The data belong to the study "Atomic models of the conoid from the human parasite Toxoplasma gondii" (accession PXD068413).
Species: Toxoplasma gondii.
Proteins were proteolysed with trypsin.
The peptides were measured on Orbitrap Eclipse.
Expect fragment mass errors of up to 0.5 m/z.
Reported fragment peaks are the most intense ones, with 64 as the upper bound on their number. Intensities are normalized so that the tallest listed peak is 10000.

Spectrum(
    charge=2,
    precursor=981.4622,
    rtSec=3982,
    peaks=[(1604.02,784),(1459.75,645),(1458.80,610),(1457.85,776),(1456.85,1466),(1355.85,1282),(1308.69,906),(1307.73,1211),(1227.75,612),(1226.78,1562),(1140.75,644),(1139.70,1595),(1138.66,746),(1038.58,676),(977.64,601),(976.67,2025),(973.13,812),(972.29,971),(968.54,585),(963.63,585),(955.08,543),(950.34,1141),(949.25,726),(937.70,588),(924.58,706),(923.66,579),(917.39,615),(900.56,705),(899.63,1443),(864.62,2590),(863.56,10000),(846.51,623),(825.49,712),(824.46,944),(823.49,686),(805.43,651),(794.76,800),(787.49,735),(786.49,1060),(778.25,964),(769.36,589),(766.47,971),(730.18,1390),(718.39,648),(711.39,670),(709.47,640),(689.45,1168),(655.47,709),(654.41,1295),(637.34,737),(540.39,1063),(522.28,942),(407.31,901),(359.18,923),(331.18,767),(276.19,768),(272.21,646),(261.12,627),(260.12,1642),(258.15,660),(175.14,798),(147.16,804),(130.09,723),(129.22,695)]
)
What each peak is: 863.56 = y7, 864.62 = y7 iso1, 976.67 = y8, 260.12 = b3, 1139.70 = y9, 1226.78 = y10, 1456.85 = y12, 1355.85 = y11, 540.39 = y4, 766.47 = y6, 359.18 = b4, 175.14 = y1, 1604.02 = y13, 1457.85 = y12 iso1, 331.18 = a4, 823.49 = b8, 805.43 = b8-H2O, 718.39 = b7-H2O, 272.21 = y2-H2O, 1140.75 = y9 iso1, 846.51 = y7-NH3, 1227.75 = y10 iso1, 977.64 = y8 iso1, 968.54 = b9-H2O
Call: SGDVFTESYLPPEHLDR (99%)
Elemental formula: C87H128N22O30
Calculated monoisotopic mass: 1960.9167 Da
Precursor error: -3.5 ppm
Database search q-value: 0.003
Protein's organism: Toxoplasma gondii
Measured neutral mass: 1960.910 Da